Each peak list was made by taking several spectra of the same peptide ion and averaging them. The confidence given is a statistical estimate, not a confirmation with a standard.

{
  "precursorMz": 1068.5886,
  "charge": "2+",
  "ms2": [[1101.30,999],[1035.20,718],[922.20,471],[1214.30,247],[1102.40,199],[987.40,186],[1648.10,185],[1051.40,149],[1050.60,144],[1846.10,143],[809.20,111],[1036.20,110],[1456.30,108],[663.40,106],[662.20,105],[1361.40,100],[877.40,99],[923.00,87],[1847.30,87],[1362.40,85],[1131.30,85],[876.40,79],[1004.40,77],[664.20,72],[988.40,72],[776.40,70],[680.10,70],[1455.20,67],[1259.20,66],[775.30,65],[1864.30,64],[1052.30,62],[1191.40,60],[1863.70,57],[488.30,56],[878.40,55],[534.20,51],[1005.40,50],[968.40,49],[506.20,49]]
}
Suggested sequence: Q[Gln->pyro-Glu]LGITALELLPVAQFASEPR
Confidence: 90%
Competing matches: -
Mods: cyclisation to pyroglutamate on Q1; Calculated mass: 2135.1627 Da; Matched intensity: 63%; Protein: Glycogen debranching enzyme (glgX, P15067); Residues: 190-209; Protein's organism: Escherichia coli
Peaks accounted for: b7-H2O (662.20); b7 (680.10); y14-H2O²⁺ (776.40); b8 (809.20); b9 (922.20); y9-NH3 (987.40); y9-NH3 M+1 (988.40); y9 (1004.40); y9 M+1 (1005.40); b10 (1035.20); b10 M+1 (1036.20); y10 (1101.30); y10 M+1 (1102.40); y11 (1214.30); y13 (1456.30)

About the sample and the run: Sample: Escherichia coli. Fragmentation by CID. Expect fragment mass errors of up to 0.5 m/z.